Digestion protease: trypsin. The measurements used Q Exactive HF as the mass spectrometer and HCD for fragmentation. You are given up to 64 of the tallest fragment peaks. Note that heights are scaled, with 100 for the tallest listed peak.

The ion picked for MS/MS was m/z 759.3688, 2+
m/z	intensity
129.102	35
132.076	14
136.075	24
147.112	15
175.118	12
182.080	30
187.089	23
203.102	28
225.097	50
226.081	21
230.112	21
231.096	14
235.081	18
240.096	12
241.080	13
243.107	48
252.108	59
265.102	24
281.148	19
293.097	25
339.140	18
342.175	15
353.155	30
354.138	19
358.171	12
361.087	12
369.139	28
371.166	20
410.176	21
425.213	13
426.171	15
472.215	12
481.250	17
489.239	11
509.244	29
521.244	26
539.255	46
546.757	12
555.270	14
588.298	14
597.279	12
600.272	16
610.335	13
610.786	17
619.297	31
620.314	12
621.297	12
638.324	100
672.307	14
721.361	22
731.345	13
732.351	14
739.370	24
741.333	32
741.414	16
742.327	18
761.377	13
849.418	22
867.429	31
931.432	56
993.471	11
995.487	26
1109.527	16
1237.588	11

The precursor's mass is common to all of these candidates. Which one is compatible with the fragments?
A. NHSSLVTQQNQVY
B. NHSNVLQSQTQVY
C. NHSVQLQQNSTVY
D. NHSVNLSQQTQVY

A, sequence NHSSLVTQQNQVY. Matched b and y fragment ions: 14 for A, 9 for B, 6 for C and 9 for D.

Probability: 0.99
Assigned peaks: 182.080 -> y1, 281.148 -> y2, 252.108 -> b2, 339.140 -> b3, 426.171 -> b4, 539.255 -> b5, 638.324 -> b6, 739.370 -> b7, 867.429 -> b8, 995.487 -> b9, 1109.527 -> b10, 555.270 -> b10^2+, 1237.588 -> b11, 619.297 -> b11^2+, 235.081 -> b2-17, 521.244 -> b5-18, 620.314 -> b6-18, 621.297 -> b6-17, 721.361 -> b7-18, 849.418 -> b8-18, 425.213 -> b8-18^2+, 489.239 -> b9-18^2+, 546.757 -> b10-17^2+, 610.786 -> b11-17^2+, 225.097 -> internal HS, 230.112 -> internal TQ, 243.107 -> internal QN, 342.175 -> internal NQV, 358.171 -> internal TQQ, 371.166 -> internal QQN, 472.215 -> internal TQQN, 136.075 -> Y immonium